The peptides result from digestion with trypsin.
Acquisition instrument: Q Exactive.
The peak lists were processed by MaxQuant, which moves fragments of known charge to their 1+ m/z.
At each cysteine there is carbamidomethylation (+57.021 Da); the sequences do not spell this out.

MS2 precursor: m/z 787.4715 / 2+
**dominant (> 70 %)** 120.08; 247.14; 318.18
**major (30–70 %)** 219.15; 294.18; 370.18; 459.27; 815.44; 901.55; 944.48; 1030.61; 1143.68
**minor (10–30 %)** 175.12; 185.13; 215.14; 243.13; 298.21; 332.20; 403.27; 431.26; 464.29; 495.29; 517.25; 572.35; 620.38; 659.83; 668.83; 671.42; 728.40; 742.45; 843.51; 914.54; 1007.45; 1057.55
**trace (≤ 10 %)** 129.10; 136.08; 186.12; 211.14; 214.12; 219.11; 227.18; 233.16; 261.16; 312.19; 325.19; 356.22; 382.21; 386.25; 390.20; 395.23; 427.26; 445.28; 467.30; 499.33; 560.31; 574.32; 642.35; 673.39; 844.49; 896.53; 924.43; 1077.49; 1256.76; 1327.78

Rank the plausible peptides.
VFALLELPAGVGLFK (high)

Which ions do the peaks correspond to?
294.18 y2 | 464.29 y4 | 620.38 y6 | 901.55 y9 | 1030.61 y10 | 1143.68 y11 | 1256.76 y12 | 1327.78 y13 | 247.14 b2 | 318.18 b3 | 431.26 b4 | 673.39 b6 | 129.10 y1-18 | 219.15 a2 | 403.27 a4 | 185.13 internal-AL | 211.14 internal-LP | 214.12 internal-GVG | 215.14 internal-LE-28 | 219.11 internal-FA | 227.18 internal-LL | 233.16 internal-LF-28 | 243.13 internal-LE | 261.16 internal-LF | 298.21 internal-ALL | 325.19 internal-PAGV | 332.20 internal-FAL | 356.22 internal-LLE | 382.21 internal-PAGVG | 427.26 internal-ALLE | 445.28 internal-FALL | 495.29 internal-PAGVGL | 120.08 immonium F